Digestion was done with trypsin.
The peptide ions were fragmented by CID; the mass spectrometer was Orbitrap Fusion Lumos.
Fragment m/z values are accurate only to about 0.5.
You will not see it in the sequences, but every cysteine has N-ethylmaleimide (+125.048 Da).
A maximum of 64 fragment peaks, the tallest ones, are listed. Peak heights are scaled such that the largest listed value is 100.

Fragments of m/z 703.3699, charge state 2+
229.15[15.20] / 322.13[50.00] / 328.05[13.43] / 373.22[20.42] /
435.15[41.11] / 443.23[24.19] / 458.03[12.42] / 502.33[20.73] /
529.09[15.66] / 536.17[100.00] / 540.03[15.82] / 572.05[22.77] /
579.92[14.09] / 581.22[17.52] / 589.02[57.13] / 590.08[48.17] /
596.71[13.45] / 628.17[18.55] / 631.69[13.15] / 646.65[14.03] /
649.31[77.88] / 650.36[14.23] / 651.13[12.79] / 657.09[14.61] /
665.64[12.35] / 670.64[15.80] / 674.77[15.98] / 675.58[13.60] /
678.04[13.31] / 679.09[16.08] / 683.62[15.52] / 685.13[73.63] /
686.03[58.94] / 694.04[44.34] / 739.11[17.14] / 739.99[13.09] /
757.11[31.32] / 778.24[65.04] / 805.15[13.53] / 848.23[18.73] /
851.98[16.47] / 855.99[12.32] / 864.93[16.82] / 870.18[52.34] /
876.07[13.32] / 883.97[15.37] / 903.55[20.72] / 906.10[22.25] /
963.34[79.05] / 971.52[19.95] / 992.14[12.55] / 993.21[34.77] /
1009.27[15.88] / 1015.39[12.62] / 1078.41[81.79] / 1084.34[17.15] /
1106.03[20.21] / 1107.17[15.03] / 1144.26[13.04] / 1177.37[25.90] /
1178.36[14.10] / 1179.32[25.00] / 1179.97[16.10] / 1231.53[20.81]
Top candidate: LDVDGQEITLFR
Est. probability: 0.99
Chemical formula: C62H100N16O21
Error: +0.3 ppm
Share of listed intensity explained: 53%
Backbone bonds with an ion: 10 of 11
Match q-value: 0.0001
Peak assignments: {"322.13": "y2", "435.15": "y3", "536.17": "y4", "649.31": "y5", "778.24": "y6", "963.34": "y8", "1078.41": "y9", "1177.37": "y10", "589.02": "y10^2", "646.65": "y11^2", "229.15": "b2", "328.05": "b3", "443.23": "b4", "628.17": "b6", "757.11": "b7", "870.18": "b8", "971.52": "b9", "1084.34": "b10", "1231.53": "b11", "739.11": "b7-18", "694.04": "parent-18^2", "650.36": "y5+i", "1178.36": "y10+i"}